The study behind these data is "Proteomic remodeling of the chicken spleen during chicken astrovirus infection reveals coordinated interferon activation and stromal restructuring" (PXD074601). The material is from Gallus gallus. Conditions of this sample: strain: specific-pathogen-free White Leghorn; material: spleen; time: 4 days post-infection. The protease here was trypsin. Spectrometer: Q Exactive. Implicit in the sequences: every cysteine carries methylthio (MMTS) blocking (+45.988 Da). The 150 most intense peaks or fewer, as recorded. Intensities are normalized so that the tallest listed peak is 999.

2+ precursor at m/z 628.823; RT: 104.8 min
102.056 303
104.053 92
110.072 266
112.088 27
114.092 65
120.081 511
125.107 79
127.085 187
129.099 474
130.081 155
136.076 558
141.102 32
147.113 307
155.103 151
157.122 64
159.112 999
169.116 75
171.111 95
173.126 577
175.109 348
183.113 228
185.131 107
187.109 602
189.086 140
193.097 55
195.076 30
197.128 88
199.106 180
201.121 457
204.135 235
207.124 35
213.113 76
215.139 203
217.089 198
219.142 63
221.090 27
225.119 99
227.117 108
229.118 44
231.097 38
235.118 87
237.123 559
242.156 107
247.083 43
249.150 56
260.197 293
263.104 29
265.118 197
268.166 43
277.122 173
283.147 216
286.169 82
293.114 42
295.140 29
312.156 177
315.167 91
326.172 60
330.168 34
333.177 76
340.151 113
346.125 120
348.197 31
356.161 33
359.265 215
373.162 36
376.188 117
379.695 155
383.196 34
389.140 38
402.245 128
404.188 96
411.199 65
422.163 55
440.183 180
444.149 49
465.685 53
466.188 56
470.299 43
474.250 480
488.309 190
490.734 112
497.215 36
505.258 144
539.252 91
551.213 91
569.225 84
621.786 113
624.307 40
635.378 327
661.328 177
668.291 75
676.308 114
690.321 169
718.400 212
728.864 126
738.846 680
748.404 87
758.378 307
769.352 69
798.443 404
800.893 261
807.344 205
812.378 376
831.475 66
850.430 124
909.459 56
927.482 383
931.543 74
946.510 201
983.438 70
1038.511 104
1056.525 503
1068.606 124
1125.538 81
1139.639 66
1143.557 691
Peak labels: 147.113 is y1 +K | 260.197 is y2 +L | 359.265 is y3 +V | 488.309 is y4 +E | 635.378 is y5 +F | 798.443 is y6 +Y | 927.482 is y7 +E | 1056.525 is y8 +E | 1143.557 is y9 +S | 201.121 is b2 +LS | 330.168 is b3 +E | 470.299 is y4-H2O | 1038.511 is y8-H2O | 1125.538 is y9-H2O | 183.113 is b2-H2O | 312.156 is b3-H2O | 173.126 is a2 | 346.125 is SEE internal | 376.188 is FEV internal | 440.183 is EYF internal | 539.252 is YFEV internal | 569.225 is EEYF internal | 102.056 is E immonium | 120.081 is F immonium | 136.076 is Y immonium
Sequence: LSEEYFEVLK 99%
Mods: none; Theoretical neutral mass: 1255.6336 Da; Explained intensity: 35%; Cleavages seen: 9 of 9; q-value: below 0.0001; Protein: Nucleoporin 210 (NUP210, A0A8V1A6M1); Protein positions: 388-397; Taxon: Gallus gallus; Observed mass: 1255.631 Da; Residues the ladder does not order: none